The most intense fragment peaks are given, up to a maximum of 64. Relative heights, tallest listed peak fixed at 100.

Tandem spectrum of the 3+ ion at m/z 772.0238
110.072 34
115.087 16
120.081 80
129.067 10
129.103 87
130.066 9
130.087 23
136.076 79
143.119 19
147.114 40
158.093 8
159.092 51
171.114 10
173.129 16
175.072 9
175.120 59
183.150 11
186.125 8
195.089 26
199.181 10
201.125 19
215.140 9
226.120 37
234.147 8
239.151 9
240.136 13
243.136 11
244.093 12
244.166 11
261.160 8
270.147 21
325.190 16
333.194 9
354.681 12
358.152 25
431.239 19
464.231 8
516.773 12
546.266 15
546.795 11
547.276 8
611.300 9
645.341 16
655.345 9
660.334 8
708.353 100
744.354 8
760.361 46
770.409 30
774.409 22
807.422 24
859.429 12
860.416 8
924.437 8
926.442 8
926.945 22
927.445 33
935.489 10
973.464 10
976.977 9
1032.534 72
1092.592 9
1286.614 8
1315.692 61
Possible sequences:
* AGGTAFSNMAVGYNNVDVDAANR (very likely)
Chemical formula: C96H148N30O35S
Calculated mass: 2313.0444 Da
Error: +2.2 ppm
Matched intensity: 25%
Bonds covered: 8 of 22
Stretches of unproven order: A1-G2, G3-N14, A20-N22
Peak annotations:
120.081,Imm-F
136.076,Imm-Y
175.120,y1
760.361,y7
431.239,y4
645.341,y6
546.266,y5
859.429,y8
973.464,y9
129.067,b2
158.093,a3

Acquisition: Protease: trypsin. Fragmentation type: HCD.